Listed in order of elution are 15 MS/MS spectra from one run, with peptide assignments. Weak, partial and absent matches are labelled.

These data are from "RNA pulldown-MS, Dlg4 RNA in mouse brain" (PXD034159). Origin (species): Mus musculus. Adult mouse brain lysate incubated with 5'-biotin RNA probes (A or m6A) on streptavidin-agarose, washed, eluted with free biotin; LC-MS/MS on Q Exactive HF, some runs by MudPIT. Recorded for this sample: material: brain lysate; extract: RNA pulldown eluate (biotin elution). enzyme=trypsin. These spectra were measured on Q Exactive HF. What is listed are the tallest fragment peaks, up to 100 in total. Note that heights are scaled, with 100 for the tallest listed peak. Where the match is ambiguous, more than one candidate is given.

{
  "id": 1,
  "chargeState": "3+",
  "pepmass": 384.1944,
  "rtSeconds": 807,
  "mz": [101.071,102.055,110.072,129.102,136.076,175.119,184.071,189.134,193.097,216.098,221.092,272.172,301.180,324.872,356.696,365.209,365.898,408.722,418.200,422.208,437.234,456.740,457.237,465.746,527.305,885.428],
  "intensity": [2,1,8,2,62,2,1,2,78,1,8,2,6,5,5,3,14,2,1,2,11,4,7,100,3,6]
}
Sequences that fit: {"YGAKMEAPQR": "low, 50%"}
Ions assigned: 175.12 [y1], 465.75 [y8 2+], 221.09 [b2], 456.74 [y8-H2O 2+], 457.24 [y8-NH3 2+], 193.10 [a2], 101.07 [immonium Q], 102.06 [immonium E], 136.08 [immonium Y]

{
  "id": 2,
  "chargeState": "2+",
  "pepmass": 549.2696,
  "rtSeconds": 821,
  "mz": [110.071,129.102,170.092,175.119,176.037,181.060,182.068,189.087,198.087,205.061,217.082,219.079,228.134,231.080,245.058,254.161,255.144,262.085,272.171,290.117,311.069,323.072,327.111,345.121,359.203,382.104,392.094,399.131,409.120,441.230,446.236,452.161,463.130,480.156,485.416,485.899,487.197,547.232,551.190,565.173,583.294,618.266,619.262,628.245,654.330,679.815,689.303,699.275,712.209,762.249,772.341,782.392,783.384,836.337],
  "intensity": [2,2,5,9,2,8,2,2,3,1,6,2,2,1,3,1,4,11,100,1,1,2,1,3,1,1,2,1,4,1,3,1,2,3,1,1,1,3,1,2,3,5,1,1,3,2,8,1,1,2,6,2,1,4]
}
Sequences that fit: {"SEVQAHSPSR": "high, 90%"}
PTMs: none; Order not fixed by the main ion series: S1-E2, P8-S9
Ions assigned: 175.12 [y1], 359.20 [y3], 446.24 [y4], 583.29 [y5], 654.33 [y6], 782.39 [y7], 441.23 [y8 2+], 217.08 [b2], 189.09 [a2], 110.07 [immonium H]
Looks chimeric with: NM(ox)M(ox)AAC(cam)DPR, charge 2, m/z 549.21; its peaks: 262.09 [b2], 272.17 [y2], 409.12 [b3], 480.16 [b4], 547.23 [y4], 618.27 [y5], 689.30 [y6], 836.34 [y7]

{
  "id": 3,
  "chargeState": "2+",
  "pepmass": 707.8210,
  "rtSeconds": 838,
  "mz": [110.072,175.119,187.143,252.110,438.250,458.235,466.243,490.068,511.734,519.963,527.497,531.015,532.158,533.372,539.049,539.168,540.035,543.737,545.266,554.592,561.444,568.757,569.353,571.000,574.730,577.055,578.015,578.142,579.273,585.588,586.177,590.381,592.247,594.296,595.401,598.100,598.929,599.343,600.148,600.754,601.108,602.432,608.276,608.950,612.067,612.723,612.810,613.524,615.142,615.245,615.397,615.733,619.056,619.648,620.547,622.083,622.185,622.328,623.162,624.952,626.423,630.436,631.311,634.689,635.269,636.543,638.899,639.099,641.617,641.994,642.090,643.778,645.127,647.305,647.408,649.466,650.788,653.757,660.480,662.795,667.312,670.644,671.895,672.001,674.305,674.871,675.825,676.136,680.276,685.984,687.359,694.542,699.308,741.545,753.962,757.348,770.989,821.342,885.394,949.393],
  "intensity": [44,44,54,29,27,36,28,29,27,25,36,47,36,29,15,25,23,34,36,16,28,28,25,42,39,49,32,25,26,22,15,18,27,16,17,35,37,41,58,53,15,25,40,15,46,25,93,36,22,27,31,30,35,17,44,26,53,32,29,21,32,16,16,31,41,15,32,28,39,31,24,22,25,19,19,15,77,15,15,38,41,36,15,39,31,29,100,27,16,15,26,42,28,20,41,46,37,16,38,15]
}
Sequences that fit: {"TINHQM(ox)ESPGER": "high, 90%"}
PTMs: oxidation on M6; Order not fixed by the main ion series: T1-I2, P9-E11
Ions assigned: 175.12 [y1], 458.24 [y4], 545.27 [y5], 674.31 [y6], 821.34 [y7], 949.39 [y8], 543.74 [y9 2+], 600.75 [y10 2+], 466.24 [b4], 594.30 [b5], 757.35 [y7-CH4SO], 511.73 [y9-CH4SO 2+], 568.76 [y10-CH4SO 2+], 592.25 [y10-NH3 2+], 187.14 [a2], 675.83 [precursor-CH4SO 2+], 699.31 [precursor-NH3 2+], 110.07 [immonium H]

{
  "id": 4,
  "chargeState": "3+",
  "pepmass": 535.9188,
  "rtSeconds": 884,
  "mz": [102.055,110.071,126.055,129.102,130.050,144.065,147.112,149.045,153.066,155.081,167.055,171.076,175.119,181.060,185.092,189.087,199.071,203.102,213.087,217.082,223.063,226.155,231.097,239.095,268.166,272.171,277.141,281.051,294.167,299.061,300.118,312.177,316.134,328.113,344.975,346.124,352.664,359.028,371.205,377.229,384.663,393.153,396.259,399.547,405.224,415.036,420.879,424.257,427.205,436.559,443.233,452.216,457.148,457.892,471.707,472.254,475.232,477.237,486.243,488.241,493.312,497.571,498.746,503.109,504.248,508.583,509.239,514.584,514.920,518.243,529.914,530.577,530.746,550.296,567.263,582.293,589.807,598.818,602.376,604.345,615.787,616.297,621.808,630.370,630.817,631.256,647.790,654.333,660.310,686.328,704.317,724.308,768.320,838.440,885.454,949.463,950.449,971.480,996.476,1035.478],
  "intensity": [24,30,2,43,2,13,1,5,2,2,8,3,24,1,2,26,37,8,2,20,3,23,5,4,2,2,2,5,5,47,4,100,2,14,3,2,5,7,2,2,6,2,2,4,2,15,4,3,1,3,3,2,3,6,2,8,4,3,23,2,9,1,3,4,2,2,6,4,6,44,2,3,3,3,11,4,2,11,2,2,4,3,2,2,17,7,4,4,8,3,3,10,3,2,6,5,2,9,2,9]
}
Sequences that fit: {"DTEPKPGLHGM(ox)DHR": "very high, 99%"}
PTMs: oxidation on M11; Order not fixed by the main ion series: D1-T2, P6-L8, G10-M11
Ions assigned: 175.12 [y1], 312.18 [y2], 427.21 [y3], 631.26 [y5], 316.13 [y5 2+], 768.32 [y6], 384.66 [y6 2+], 1035.48 [y9], 518.24 [y9 2+], 582.29 [y10 2+], 630.82 [y11 2+], 420.88 [y11 3+], 217.08 [b2], 346.12 [b3], 647.79 [b12 2+], 294.17 [y2-H2O], 567.26 [y5-CH4SO], 704.32 [y6-CH4SO], 352.66 [y6-CH4SO 2+], 971.48 [y9-CH4SO], 486.24 [y9-CH4SO 2+], 509.24 [y9-H2O 2+], 598.82 [y11-CH4SO 2+], 621.81 [y11-H2O 2+], 686.33 [y12-H2O 2+], 199.07 [b2-H2O], 328.11 [b3-H2O], 189.09 [a2], 514.58 [precursor-CH4SO 3+], 529.91 [precursor-H2O 3+], 155.08 [internal-PG], 203.10 [internal-TE-CO], 213.09 [internal-TE-H2O], 226.16 [internal-PK], 231.10 [internal-TE], 268.17 [internal-PGL], 396.26 [internal-KPGL], 405.22 [internal-PGLH], 457.15 [internal-HGM(ox)D], 493.31 [internal-PKPGL], 630.37 [internal-PKPGLH], 102.06 [immonium E], 110.07 [immonium H], 514.92 [precursor-CH4SO 3+ M+1]

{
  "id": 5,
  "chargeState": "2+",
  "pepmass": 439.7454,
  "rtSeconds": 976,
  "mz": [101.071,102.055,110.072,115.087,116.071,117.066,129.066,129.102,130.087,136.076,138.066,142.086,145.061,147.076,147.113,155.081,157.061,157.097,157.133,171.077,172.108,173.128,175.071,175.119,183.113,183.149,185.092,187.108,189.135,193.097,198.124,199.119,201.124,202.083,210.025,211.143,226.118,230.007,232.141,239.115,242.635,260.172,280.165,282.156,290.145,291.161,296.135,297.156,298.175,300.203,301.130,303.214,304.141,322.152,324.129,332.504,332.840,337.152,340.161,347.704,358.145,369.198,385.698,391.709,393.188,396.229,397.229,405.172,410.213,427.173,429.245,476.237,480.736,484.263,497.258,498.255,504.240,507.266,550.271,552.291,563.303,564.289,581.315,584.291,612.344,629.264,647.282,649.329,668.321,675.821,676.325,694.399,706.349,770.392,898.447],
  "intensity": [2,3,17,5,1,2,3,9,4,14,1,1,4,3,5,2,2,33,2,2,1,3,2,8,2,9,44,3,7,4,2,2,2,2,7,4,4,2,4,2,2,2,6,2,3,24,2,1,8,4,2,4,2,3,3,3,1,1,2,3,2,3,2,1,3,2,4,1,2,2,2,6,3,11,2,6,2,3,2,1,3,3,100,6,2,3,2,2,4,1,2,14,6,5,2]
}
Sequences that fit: {"SPIYRSR": "moderate, 80%"}
Ions assigned: 175.12 [y1], 581.32 [y4], 291.16 [y4 2+], 694.40 [y5], 347.70 [y5 2+], 396.23 [y6 2+], 185.09 [b2], 298.18 [b3], 563.30 [y4-H2O], 564.29 [y4-NH3], 282.16 [y4-H2O 2+], 280.17 [b3-H2O], 157.10 [a2], 183.15 [internal-PI-CO], 211.14 [internal-PI], 136.08 [immonium Y]

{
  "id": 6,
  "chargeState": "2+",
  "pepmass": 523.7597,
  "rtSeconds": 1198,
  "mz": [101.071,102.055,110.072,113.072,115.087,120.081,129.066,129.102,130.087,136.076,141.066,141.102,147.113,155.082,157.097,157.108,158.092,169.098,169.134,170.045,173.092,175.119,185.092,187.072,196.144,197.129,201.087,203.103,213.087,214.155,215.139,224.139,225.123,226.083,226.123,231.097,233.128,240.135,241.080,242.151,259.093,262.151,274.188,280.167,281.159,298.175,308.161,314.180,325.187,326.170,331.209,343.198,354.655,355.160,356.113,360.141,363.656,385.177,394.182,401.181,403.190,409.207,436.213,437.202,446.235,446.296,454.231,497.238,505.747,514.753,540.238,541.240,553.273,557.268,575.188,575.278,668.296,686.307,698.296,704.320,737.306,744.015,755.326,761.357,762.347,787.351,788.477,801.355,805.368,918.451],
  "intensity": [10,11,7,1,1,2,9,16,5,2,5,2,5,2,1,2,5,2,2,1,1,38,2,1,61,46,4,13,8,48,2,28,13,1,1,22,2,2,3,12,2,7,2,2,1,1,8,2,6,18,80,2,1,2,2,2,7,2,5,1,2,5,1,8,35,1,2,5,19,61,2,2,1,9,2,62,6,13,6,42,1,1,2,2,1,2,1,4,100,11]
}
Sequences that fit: {"QLTEEDGVR": "very high, 99%"}
PTMs: none; Order not fixed by the main ion series: none
Ions assigned: 175.12 [y1], 274.19 [y2], 331.21 [y3], 446.24 [y4], 575.28 [y5], 704.32 [y6], 805.37 [y7], 403.19 [y7 2+], 918.45 [y8], 242.15 [b2], 343.20 [b3], 157.11 [y1-H2O], 158.09 [y1-NH3], 314.18 [y3-NH3], 557.27 [y5-H2O], 686.31 [y6-H2O], 787.35 [y7-H2O], 394.18 [y7-H2O 2+], 224.14 [b2-H2O], 225.12 [b2-NH3], 325.19 [b3-H2O], 326.17 [b3-NH3], 454.23 [b4-H2O], 698.30 [b6-H2O], 755.33 [b7-H2O], 101.07 [a1], 214.16 [a2], 514.75 [precursor-H2O 2+], 129.10 [internal-GV-CO], 157.10 [internal-GV], 197.13 [internal-LT-H2O], 203.10 [internal-TE-CO], 213.09 [internal-TE-H2O], 215.14 [internal-LT], 231.10 [internal-TE], 241.08 [internal-EE-H2O], 259.09 [internal-EE], 360.14 [internal-TEE], 102.06 [immonium E]

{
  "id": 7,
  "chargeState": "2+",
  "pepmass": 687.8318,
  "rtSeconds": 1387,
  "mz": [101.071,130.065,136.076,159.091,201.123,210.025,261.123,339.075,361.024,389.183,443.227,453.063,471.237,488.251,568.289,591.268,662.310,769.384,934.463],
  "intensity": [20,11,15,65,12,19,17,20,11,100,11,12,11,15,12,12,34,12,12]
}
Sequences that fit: {"MKELC(cam)AM(ox)YGKK": "low, 50%", "M(ox)KELC(cam)AMYGKK": "very low, 10%"}
Too few site-determining ions to place the modification firmly.
Ions assigned (top candidate): 389.18 [b3], 662.31 [b5], 136.08 [immonium Y]

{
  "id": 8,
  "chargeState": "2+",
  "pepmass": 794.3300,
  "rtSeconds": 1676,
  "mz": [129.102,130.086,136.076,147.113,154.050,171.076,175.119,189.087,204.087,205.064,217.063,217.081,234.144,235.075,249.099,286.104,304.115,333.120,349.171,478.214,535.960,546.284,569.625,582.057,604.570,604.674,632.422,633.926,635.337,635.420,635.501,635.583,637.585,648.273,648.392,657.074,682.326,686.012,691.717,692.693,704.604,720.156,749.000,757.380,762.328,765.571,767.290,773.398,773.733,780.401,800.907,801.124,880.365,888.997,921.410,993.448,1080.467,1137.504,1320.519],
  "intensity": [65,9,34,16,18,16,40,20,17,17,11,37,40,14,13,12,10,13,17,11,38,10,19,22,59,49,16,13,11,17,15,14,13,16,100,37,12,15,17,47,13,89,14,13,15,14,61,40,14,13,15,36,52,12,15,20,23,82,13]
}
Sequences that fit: {"SESM(ox)GSLLC(cam)EEDSK": "very high, 99%"}
PTMs: oxidation on M4 and carbamidomethylation on C9; Order not fixed by the main ion series: S1-E2, G5-S6, C9-E10
Ions assigned: 147.11 [y1], 234.14 [y2], 349.17 [y3], 478.21 [y4], 767.29 [y6], 880.37 [y7], 993.45 [y8], 1137.50 [y10], 217.08 [b2], 304.12 [b3], 129.10 [y1-H2O], 130.09 [y1-NH3], 286.10 [b3-H2O], 189.09 [a2], 762.33 [precursor-CH4SO 2+]

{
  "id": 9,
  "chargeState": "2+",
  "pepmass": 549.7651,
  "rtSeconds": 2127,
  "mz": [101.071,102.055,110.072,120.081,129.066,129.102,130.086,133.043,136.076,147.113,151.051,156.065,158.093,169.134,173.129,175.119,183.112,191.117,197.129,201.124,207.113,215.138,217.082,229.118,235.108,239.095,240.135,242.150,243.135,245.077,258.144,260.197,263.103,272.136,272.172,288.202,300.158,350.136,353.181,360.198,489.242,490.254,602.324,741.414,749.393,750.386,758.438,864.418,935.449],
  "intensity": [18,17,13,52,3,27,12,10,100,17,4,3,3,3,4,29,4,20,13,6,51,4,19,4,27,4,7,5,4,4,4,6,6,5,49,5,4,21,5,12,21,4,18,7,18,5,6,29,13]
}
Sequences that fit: {"YADFIEANR": "very high, 99%"}
PTMs: none; Order not fixed by the main ion series: A7-N8
Ions assigned: 175.12 [y1], 360.20 [y3], 489.24 [y4], 602.32 [y5], 749.39 [y6], 864.42 [y7], 935.45 [y8], 235.11 [b2], 350.14 [b3], 158.09 [y1-NH3], 272.14 [y2-NH3], 207.11 [a2], 215.14 [internal-IE-CO], 243.14 [internal-IE], 263.10 [internal-DF], 102.06 [immonium E], 120.08 [immonium F], 136.08 [immonium Y]

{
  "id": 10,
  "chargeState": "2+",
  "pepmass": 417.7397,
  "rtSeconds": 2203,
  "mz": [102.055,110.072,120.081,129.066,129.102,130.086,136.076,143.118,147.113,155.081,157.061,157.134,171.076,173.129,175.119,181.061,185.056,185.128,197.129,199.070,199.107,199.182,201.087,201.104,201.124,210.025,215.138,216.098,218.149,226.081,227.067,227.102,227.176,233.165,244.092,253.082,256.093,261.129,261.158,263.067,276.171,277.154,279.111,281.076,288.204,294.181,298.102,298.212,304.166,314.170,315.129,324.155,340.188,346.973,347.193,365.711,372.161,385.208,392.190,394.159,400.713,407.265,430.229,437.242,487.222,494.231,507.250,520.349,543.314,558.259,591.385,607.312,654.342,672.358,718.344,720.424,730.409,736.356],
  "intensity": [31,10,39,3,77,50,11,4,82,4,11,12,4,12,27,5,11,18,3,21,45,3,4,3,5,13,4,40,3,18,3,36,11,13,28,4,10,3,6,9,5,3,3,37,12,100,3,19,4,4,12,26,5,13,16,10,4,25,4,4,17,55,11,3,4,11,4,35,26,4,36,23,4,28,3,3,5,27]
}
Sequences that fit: {"NEAIIFK": "very high, 99%"}
PTMs: none; Order not fixed by the main ion series: none
Ions assigned: 147.11 [y1], 294.18 [y2], 407.27 [y3], 520.35 [y4], 591.39 [y5], 720.42 [y6], 244.09 [b2], 315.13 [b3], 129.10 [y1-H2O], 130.09 [y1-NH3], 276.17 [y2-H2O], 277.15 [y2-NH3], 226.08 [b2-H2O], 227.07 [b2-NH3], 298.10 [b3-NH3], 216.10 [a2], 298.21 [internal-AII], 314.17 [internal-EAI], 102.06 [immonium E], 120.08 [immonium F]

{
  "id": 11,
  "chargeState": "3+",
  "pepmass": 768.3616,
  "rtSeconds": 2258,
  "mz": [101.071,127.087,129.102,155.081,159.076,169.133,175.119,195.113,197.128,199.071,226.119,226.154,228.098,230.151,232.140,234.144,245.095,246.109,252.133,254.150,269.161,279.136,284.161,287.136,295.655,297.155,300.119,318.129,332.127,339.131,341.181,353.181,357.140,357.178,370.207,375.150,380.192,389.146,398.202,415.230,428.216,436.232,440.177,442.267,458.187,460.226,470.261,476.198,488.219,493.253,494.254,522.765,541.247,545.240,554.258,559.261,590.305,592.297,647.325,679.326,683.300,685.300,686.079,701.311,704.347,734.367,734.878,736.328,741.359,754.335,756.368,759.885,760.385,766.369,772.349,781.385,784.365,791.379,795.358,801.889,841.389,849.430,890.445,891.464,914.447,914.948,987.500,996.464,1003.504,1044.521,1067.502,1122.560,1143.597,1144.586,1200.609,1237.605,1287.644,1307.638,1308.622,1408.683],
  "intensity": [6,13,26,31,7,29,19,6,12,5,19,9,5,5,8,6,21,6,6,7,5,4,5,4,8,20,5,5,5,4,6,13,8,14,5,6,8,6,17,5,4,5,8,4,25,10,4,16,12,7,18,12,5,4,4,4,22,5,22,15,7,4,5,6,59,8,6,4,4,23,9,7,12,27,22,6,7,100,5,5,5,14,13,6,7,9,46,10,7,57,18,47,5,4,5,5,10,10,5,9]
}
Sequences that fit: {"TGSETPQAPM(ox)SGVGPVSGGPGGFGR": "very high, 99%"}
PTMs: oxidation on M10; Order not fixed by the main ion series: T1-G2, P6-Q7, P9-M10, G22-F23
Ions assigned: 175.12 [y1], 232.14 [y2], 436.23 [y4], 493.25 [y5], 590.31 [y6], 295.66 [y6 2+], 647.33 [y7], 704.35 [y8], 791.38 [y9], 890.45 [y10], 987.50 [y11], 494.25 [y11 2+], 1044.52 [y12], 522.77 [y12 2+], 1143.60 [y13], 1200.61 [y14], 1287.64 [y15], 766.37 [y17 2+], 801.89 [y18 2+], 914.45 [y20 2+], 159.08 [b2], 246.11 [b3], 375.15 [b4], 476.20 [b5], 701.31 [b7], 772.35 [b8], 592.30 [y14-NH3 2+], 734.37 [y17-CH4SO 2+], 228.10 [b3-H2O], 357.14 [b4-H2O], 458.19 [b5-H2O], 683.30 [b7-H2O], 754.34 [b8-H2O], 127.09 [internal-GP-CO], 155.08 [internal-GP], 169.13 [internal-PV-CO], 197.13 [internal-PV], 226.12 [internal-PQ], 245.10 [internal-PM(ox)], 254.15 [internal-VGP], 284.16 [internal-PVS], 297.16 [internal-PQA], 300.12 [internal-SET-H2O], 318.13 [internal-SET], 332.13 [internal-PM(ox)S], 341.18 [internal-GPVS], 389.15 [internal-PM(ox)SG], 398.20 [internal-TPQA], 488.22 [internal-PM(ox)SGV], 541.25 [internal-PQAPM(ox)], 545.24 [internal-PM(ox)SGVG], 101.07 [immonium Q], 914.95 [y20 2+ M+1]
Looks chimeric with: KTGQPMINLYTDR, charge 2, m/z 768.89; its peaks: 230.15 [b2], 415.23 [b4], 554.26 [y4], 781.39 [y6], 1122.56 [y9], 1307.64 [y11], 1408.68 [y12]

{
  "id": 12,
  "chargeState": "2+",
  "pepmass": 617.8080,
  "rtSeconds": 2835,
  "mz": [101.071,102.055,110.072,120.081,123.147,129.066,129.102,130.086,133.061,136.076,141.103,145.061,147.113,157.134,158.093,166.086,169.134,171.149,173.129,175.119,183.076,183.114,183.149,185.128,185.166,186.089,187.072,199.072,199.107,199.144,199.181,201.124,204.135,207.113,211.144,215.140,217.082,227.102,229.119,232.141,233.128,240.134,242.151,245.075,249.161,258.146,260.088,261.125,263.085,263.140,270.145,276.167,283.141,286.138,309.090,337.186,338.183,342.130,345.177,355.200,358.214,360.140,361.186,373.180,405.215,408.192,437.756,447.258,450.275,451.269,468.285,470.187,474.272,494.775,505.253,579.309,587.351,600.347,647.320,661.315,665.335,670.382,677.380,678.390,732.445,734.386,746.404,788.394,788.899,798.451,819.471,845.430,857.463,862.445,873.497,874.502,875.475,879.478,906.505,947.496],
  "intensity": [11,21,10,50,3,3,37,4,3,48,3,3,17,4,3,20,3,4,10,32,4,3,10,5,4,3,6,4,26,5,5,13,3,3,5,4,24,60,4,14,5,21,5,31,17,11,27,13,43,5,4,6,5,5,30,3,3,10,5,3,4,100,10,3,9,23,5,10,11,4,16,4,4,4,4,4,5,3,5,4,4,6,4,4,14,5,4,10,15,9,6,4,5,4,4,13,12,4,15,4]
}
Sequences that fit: {"SGDIQM(ox)LLEGR": "high, 90%"}
PTMs: oxidation on M6; Order not fixed by the main ion series: S1-G2
Ions assigned: 175.12 [y1], 232.14 [y2], 361.19 [y3], 474.27 [y4], 587.35 [y5], 734.39 [y6], 862.45 [y7], 145.06 [b2], 260.09 [b3], 158.09 [y1-NH3], 798.45 [y7-CH4SO], 101.07 [immonium Q], 102.06 [immonium E]

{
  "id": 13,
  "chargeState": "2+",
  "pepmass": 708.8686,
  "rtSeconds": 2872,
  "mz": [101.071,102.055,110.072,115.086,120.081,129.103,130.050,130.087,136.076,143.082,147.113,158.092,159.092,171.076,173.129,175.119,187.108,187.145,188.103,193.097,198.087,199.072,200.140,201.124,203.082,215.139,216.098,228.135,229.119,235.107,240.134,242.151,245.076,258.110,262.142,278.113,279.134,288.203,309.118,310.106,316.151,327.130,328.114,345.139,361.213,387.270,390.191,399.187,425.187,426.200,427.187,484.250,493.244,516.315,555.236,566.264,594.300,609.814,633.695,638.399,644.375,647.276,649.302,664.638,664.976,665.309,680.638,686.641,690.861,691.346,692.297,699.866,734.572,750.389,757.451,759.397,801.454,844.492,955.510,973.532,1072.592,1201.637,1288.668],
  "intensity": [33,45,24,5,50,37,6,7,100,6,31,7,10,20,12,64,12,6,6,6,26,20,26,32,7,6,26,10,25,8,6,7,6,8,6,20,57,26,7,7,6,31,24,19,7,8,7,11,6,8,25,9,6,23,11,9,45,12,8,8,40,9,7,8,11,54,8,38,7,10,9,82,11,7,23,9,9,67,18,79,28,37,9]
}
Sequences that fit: {"QSEVESIQEVLR": "very high, 99%"}
PTMs: none; Order not fixed by the main ion series: none
Ions assigned: 175.12 [y1], 288.20 [y2], 387.27 [y3], 516.32 [y4], 644.38 [y5], 757.45 [y6], 844.49 [y7], 973.53 [y8], 1072.59 [y9], 1201.64 [y10], 1288.67 [y11], 216.10 [b2], 345.14 [b3], 158.09 [y1-NH3], 955.51 [y8-H2O], 198.09 [b2-H2O], 199.07 [b2-NH3], 327.13 [b3-H2O], 328.11 [b3-NH3], 426.20 [b4-H2O], 427.19 [b4-NH3], 555.24 [b5-H2O], 101.07 [a1], 188.10 [a2], 699.87 [precursor-H2O 2+], 173.13 [internal-SI-CO], 201.12 [internal-SI], 229.12 [internal-EV], 242.15 [internal-IQ], 258.11 [internal-QE], 316.15 [internal-SEV], 102.06 [immonium E]

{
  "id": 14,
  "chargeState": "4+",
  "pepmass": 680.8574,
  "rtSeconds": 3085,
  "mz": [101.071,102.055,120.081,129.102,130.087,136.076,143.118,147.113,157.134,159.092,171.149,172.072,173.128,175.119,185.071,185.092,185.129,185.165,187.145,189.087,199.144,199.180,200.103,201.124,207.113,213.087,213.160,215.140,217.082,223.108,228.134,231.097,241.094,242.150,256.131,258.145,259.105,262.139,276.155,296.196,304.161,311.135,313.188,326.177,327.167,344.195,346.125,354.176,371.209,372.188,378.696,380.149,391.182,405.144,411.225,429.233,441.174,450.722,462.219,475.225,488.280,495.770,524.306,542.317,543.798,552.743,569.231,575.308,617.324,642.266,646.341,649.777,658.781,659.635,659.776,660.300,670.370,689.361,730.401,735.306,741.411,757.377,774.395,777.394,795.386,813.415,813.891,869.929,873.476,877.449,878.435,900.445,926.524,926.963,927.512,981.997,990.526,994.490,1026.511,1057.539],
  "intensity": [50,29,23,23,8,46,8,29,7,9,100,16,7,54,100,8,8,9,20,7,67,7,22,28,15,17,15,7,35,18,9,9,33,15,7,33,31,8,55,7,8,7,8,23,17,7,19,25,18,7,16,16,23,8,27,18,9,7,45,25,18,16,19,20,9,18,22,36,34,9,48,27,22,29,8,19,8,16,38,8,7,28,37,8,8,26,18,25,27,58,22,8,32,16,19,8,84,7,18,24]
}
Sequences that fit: {"VVETIQAQLLSTHDQPSVQALADEK": "very high, 99%"}
PTMs: none; Order not fixed by the main ion series: E3-T4, Q8-L9, L10-Q15, P16-S17
Ions assigned: 147.11 [y1], 276.16 [y2], 391.18 [y3], 462.22 [y4], 575.31 [y5], 646.34 [y6], 774.40 [y7], 873.48 [y8], 1057.54 [y10], 869.93 [y16 2+], 199.14 [b2], 429.23 [b4], 542.32 [b5], 670.37 [b6], 741.41 [b7], 129.10 [y1-H2O], 130.09 [y1-NH3], 258.15 [y2-H2O], 757.38 [y7-NH3], 378.70 [y7-H2O 2+], 982.00 [y18-NH3 2+], 411.23 [b4-H2O], 524.31 [b5-H2O], 171.15 [a2], 313.19 [internal-IQA], 441.17 [internal-STHD], 101.07 [immonium Q], 102.06 [immonium E]

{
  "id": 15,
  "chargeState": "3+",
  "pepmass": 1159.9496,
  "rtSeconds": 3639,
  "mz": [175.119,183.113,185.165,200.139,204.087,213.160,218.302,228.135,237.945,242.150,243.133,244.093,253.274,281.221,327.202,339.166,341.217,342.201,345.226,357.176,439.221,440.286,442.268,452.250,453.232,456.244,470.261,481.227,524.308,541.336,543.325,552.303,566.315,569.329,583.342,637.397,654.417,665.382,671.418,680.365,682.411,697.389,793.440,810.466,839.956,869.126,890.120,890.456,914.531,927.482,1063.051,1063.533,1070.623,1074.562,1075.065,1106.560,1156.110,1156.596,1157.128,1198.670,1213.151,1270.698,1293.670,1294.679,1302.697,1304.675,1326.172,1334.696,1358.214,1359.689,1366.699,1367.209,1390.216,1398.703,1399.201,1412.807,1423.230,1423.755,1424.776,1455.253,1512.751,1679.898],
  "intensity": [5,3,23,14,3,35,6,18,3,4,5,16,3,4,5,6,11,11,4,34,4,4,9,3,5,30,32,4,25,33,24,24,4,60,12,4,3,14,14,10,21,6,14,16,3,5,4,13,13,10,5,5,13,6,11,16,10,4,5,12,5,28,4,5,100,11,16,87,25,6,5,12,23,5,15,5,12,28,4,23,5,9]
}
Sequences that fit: {"VLENILQPM(ox)IVSGM(ox)LEHETIQGVSGVKPTGLR": "very high, 99%"}
PTMs: oxidation on M9 and oxidation on M14; Order not fixed by the main ion series: V1-L2, P8-I10, G13-E16, H17-E18, T19-I20, G22-V23, G25-V26, P28-T29, G30-L31
Ions assigned: 175.12 [y1], 345.23 [y3], 543.33 [y5], 671.42 [y6], 914.53 [y9], 1070.62 [y11], 1198.67 [y12], 1412.81 [y14], 839.96 [y16 2+], 1063.05 [y20 2+], 1106.56 [y21 2+], 1156.11 [y22 2+], 1334.70 [y25 2+], 1398.70 [y26 2+], 1455.25 [y27 2+], 213.16 [b2], 342.20 [b3], 456.24 [b4], 569.33 [b5], 682.41 [b6], 810.47 [b7], 1326.17 [b24 2+], 327.20 [y6-H2O 2+], 1302.70 [y25-CH4SO 2+], 1390.22 [y26-NH3 2+], 439.22 [b4-NH3], 552.30 [b5-NH3], 665.38 [b6-NH3], 793.44 [b7-NH3], 185.17 [a2], 541.34 [a5], 654.42 [a6], 200.14 [internal-NI-CO], 228.14 [internal-NI], 242.15 [internal-LQ], 243.13 [internal-LE], 244.09 [internal-EN], 339.17 [internal-LEN-H2O], 341.22 [internal-NIL], 357.18 [internal-LEN], 470.26 [internal-LENI], 1399.20 [y26 2+ M+1]